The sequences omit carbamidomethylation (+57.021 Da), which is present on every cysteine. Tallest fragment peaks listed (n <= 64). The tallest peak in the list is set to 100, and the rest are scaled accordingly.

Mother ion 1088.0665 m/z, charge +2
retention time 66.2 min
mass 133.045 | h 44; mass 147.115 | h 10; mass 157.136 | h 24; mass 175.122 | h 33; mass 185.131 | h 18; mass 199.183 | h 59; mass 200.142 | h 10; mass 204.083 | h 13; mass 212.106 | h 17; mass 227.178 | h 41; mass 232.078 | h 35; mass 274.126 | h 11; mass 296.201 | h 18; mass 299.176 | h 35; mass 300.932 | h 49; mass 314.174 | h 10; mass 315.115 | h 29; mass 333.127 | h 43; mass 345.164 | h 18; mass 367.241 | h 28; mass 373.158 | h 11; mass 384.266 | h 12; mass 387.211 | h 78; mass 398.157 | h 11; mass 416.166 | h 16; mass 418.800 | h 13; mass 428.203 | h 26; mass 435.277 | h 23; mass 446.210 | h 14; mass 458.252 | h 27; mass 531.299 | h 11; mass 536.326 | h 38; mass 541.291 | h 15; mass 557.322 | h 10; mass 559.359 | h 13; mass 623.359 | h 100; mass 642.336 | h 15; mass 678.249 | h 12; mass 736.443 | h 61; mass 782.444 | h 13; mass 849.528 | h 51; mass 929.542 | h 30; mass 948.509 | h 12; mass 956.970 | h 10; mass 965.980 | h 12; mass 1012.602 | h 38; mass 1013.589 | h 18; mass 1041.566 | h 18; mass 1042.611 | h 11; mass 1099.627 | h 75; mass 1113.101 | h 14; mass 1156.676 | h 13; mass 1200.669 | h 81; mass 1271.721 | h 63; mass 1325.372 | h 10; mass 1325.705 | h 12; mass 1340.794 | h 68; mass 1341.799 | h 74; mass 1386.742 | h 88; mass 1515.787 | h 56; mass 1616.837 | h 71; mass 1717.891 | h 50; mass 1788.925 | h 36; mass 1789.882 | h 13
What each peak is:
m/z 133.05: immonium C(cam)
m/z 175.12: y1
m/z 199.18: a2
m/z 204.08: internal-CA-CO
m/z 227.18: b2
m/z 232.08: internal-CA
m/z 274.13: internal-IC
m/z 315.12: internal-CAT-H2O
m/z 333.13: internal-CAT
m/z 345.16: internal-ICA
m/z 387.21: b3
m/z 435.28: y3
m/z 446.21: internal-ICAT
m/z 458.25: b4
m/z 536.33: y4
m/z 541.29: b5-H2O
m/z 623.36: y5
m/z 642.34: b6-H2O
m/z 736.44: y6
m/z 849.53: y7
m/z 965.98: y17-H2O(2+)
m/z 1012.60: y8
m/z 1099.63: y9
m/z 1200.67: y10
m/z 1271.72: y11
m/z 1386.74: y12
m/z 1515.79: y13
m/z 1616.84: y14
m/z 1717.89: y15
m/z 1788.93: y16
Leading candidate: IICATTEDATSYLLSTFIR (confidence 99%)
PTMs: only the fixed ones
Formula: C96H155N23O32S
Theoretical neutral mass: 2174.0929 Da
Precursor mass error: +11.7 ppm
Share of listed intensity explained: 66%
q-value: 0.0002
Organism: Carnobacterium maltaromaticum
Order not fixed by the main ion series: F17-I18

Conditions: The sample: material: bacterial cells; medium: meat simulation medium; time: exponential growth phase. Digestion was done with trypsin. MS2 spectra: HCD, acquired on Q Exactive HF-X.